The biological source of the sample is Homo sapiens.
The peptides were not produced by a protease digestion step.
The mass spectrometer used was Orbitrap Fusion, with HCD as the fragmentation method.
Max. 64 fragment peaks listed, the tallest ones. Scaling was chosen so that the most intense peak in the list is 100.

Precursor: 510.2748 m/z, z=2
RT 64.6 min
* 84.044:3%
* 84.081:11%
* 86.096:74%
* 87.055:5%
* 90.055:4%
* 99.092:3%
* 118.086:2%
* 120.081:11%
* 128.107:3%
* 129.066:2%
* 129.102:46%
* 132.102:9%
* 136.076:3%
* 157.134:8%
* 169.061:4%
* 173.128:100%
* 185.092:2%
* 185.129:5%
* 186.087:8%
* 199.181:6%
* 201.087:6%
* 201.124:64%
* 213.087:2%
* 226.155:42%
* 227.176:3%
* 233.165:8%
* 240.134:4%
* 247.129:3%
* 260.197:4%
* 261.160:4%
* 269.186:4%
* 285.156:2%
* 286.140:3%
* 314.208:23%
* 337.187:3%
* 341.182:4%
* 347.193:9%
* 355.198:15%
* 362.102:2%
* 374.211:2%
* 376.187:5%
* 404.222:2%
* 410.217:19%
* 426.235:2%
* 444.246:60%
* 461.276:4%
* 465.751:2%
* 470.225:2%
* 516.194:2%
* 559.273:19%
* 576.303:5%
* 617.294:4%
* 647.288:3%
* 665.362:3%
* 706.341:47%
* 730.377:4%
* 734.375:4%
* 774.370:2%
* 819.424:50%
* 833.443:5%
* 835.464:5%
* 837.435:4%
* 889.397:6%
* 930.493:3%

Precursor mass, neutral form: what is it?
Subtract 1.00728 from the m/z and multiply the result by 2: 1018.535 Da.

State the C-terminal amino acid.
Alanine, symbol A.

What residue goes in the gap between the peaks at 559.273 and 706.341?
Subtraction gives 147.068, which matches the residue mass of phenylalanine (F) (147.068).

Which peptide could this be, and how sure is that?
SLLFDPKEA (secure)

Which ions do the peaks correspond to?
90.055 y1, 347.193 y3, 444.246 y4, 559.273 y5, 706.341 y6, 819.424 y7, 410.217 y7 2+, 201.124 b2, 314.208 b3, 461.276 b4, 576.303 b5, 930.493 b8, 465.751 b8 2+, 201.087 y2-H2O, 426.235 y4-H2O, 173.128 a2, 185.092 int(DP-CO), 199.181 int(LL-CO), 213.087 int(DP), 226.155 int(PK), 227.176 int(LL), 233.165 int(LF-CO), 261.160 int(LF), 337.187 int(PKE-H2O), 341.182 int(DPK), 355.198 int(PKE), 376.187 int(LFD), 470.225 int(DPKE), 84.044 immonium E-H2O, 84.081 immonium K-NH3, 86.096 immonium L/I, 120.081 immonium F

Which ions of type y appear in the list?
y1, y3, y4, y5, y6 and y7.